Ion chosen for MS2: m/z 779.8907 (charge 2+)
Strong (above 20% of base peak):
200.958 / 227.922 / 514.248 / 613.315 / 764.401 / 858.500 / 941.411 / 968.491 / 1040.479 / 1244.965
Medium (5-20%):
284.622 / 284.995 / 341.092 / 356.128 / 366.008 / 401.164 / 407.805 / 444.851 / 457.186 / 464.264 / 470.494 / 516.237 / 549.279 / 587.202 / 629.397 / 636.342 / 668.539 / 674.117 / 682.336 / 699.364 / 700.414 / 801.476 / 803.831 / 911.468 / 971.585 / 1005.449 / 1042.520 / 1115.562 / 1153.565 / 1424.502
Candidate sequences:
1) AGLSDFGFGAFSGLGR [probable, 90%]
Elemental formula: C71H103N19O21
Calculated monoisotopic mass: 1557.7576 Da
Error: +5.9 ppm
Matched intensity: 13%
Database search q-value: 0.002
Neutral mass: 1557.767 Da
Cleavage: one end was not made by the enzyme
Residues whose order the peaks leave open: A1-D5, G9-A10, F11-R16
Peak identities: [(549.279, "y(11)-18^2"), (636.342, "y(6)"), (764.401, "y(8)"), (911.468, "y(9)"), (968.491, "y(10)"), (1115.562, "y(11)")]

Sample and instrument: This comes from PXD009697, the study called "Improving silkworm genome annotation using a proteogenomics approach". The sample was prepared from Bombyx mori. Protein digestion was performed with trypsin. Data acquired on LTQ Orbitrap.